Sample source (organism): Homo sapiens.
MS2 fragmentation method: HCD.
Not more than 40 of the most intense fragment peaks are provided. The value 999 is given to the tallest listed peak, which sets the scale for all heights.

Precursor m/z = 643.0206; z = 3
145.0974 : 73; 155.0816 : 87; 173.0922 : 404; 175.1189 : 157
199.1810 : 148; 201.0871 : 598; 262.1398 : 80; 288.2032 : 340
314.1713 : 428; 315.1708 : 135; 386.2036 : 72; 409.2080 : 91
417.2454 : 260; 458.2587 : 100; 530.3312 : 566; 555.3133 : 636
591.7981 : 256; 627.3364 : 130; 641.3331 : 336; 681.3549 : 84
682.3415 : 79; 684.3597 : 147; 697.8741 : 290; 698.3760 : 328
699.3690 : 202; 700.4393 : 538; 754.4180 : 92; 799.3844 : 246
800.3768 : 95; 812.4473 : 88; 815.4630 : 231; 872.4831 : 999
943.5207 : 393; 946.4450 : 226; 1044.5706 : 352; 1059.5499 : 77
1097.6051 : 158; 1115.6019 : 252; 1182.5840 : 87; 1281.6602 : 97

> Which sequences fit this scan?
AELIANSLATAGDGLIELR
How sure: 99%
Also possible: nothing close

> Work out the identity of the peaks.
872.4831 (y8), 201.0871 (b2), 530.3312 (y4), 700.4393 (y6), 314.1713 (b3), 173.0922 (a2), 943.5207 (y9), 1044.5706 (y10), 288.2032 (y2), 417.2454 (y3), 1115.6019 (y11), 815.4630 (y7), 699.3690 (b7), 1097.6051 (y11-H2O), 175.1189 (y1), 812.4473 (b8), 681.3549 (b7-H2O), 682.3415 (b7-NH3), 386.2036 (IANS internal)